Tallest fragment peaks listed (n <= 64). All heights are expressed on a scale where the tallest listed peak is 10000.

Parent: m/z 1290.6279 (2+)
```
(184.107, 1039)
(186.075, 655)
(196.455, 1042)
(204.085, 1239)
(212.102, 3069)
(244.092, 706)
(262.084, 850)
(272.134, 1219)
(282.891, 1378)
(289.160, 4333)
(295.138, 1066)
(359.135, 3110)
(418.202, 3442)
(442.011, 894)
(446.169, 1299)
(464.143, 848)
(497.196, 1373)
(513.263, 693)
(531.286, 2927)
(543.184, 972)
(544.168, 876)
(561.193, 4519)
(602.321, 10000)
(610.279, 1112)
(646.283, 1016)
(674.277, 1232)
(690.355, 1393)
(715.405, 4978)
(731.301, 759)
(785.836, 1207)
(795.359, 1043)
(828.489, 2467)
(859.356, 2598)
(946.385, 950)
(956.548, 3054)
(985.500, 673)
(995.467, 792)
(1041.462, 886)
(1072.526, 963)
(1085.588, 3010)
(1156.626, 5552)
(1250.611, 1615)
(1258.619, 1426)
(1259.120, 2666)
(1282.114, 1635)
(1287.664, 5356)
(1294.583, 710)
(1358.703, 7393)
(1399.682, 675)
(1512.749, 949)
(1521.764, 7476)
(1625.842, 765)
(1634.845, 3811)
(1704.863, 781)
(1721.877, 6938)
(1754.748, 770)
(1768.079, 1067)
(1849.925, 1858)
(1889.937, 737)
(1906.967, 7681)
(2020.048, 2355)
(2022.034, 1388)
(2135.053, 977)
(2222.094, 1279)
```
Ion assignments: 289.16: y2 +NR; 418.20: y3 +E; 531.29: y4 +L; 602.32: y5 +A; 715.41: y6 +I; 828.49: y7 +L; 956.55: y8 +Q; 1085.59: y9 +E; 1156.63: y10 +A; 1287.66: y11 +M; 1358.70: y12 +A; 1521.76: y13 +Y; 1634.85: y14 +L; 1721.88: y15 +S; 1849.93: y16 +Q; 1906.97: y17 +G; 2020.05: y18 +L; 2135.05: y19 +D; 2222.09: y20 +S; 212.10: b2 +PN; 359.14: b3 +M[+15.9949]; 446.17: b4 +S; 561.19: b5 +D; 674.28: b6 +L; 731.30: b7 +G; 859.36: b8 +Q; 946.39: b9 +S; 272.13: y2-17; 1704.86: y15-17; 1889.94: y17-17; 295.14: b3-64; 497.20: b5-64; 543.18: b5-18; 544.17: b5-17; 610.28: b6-64; 795.36: b8-64; 995.47: b10-64; 1041.46: b10-18; 184.11: a2; 646.28: a6; 1258.62: precursor-64^2+; 1282.11: precursor-17^2+; 244.09: internal EN; 262.08: internal NM[+15.9949]; 464.14: internal NM[+15.9949]SD; 1259.12: precursor-64^2+ isotope
Peptide matches:
* PNM[+15.9949]SDLGQSLYAMAEQLIALENR [almost certain, 98%]
Modifications: oxidation on M3
Calculated mass: 2579.2360 Da
Matched intensity: 87%
Bond coverage: 20 of 22
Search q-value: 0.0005
Species: Sparus aurata
Neutral mass: 2579.241 Da

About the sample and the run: organism=Sparus aurata. Sample details: material: skin mucus; treatment: hypoxia. Protease for the digest: trypsin. The instrument in this experiment was Q Exactive.